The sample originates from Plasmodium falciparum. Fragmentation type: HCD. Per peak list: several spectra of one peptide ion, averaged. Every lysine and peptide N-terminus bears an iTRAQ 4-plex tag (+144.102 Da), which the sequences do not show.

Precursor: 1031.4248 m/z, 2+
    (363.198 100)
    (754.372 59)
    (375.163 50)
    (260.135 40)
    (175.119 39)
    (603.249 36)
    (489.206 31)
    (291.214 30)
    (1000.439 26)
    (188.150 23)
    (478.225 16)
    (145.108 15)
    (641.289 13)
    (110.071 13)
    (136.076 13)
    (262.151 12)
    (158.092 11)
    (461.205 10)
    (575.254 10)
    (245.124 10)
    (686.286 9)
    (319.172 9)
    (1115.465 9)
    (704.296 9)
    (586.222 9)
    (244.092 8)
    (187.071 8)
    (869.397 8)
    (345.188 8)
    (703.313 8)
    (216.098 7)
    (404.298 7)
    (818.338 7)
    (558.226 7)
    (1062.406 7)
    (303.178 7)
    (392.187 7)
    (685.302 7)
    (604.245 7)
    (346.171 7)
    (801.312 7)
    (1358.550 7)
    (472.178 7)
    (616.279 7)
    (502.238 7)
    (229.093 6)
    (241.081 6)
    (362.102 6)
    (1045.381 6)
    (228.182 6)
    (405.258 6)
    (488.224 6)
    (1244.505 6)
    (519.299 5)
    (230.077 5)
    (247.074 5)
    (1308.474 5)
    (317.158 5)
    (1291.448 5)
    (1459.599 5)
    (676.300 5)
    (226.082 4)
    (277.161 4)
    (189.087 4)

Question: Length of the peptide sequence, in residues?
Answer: Length: 16 residues.

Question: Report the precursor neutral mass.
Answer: 2060.835 Da, found by subtracting 1.00728 from the m/z and multiplying the difference by 2.

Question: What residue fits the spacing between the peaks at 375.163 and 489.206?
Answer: The residue mass of asparagine (N) is 114.043, which matches the gap of 114.043.

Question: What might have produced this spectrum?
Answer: DDNNTNEDMDLYDTSR
Est. probability: 99%

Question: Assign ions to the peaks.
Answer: y(1) at 175.119; y(2) at 262.151; y(3) at 363.198; y(4) at 478.225; y(5) at 641.289; y(6) at 754.372; y(7) at 869.397; y(8) at 1000.439; y(9) at 1115.465; y(10) at 1244.505; y(11) at 1358.550; y(12) at 1459.599; b(1) at 260.135; b(2) at 375.163; b(3) at 489.206; b(4) at 603.249; b(5) at 704.296; b(6) at 818.338; b(8) at 1062.406; b(10) at 1308.474; y(1)-NH3 at 158.092; y(2)-NH3 at 245.124; y(3)-H2O at 345.188; y(3)-NH3 at 346.171; b(3)-NH3 at 472.178; b(4)-NH3 at 586.222; b(5)-H2O at 686.286; b(6)-NH3 at 801.312; b(8)-NH3 at 1045.381; b(10)-NH3 at 1291.448; a(4) at 575.254; a(5) at 676.300; internal TS at 189.087; internal NT at 216.098; internal NE-H2O at 226.082; internal NN at 229.093; internal DN at 230.077; internal NE at 244.092; internal DM at 247.074; internal DMD at 362.102; internal DLY at 392.187; Imm-Y at 136.076; tag ion at 145.108; b(4) isotope at 604.245

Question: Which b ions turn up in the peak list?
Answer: b1, b2, b3, b4, b5, b6, b8 and b10.